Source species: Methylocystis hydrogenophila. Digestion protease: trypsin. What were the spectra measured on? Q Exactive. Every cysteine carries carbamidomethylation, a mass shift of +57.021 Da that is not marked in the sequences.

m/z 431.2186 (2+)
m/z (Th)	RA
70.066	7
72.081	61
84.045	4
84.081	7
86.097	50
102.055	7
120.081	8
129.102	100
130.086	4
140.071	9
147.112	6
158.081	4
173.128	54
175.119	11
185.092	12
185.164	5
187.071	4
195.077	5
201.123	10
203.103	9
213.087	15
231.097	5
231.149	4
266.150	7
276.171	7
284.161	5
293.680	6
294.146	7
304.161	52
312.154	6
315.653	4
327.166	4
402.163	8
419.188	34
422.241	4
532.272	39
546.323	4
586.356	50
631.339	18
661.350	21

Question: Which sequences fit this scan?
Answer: ETVLDER
Estimated probability: 0.99

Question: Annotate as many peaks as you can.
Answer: 72.081 imm(V), 173.128 int TV-CO, 304.161 y2, 86.097 imm(L/I), 532.272 y4, 419.188 y3, 631.339 y5, 213.087 b2-H2O, 175.119 y1, 201.123 int TV, 203.103 a2, 402.163 y3-NH3, 102.055 a1, 312.154 b3-H2O, 231.097 b2, 84.045 imm(E-H2O)

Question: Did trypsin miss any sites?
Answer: No missed cleavages.

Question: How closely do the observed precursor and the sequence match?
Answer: The theoretical m/z is 431.2193, which gives an error of -1.5 ppm.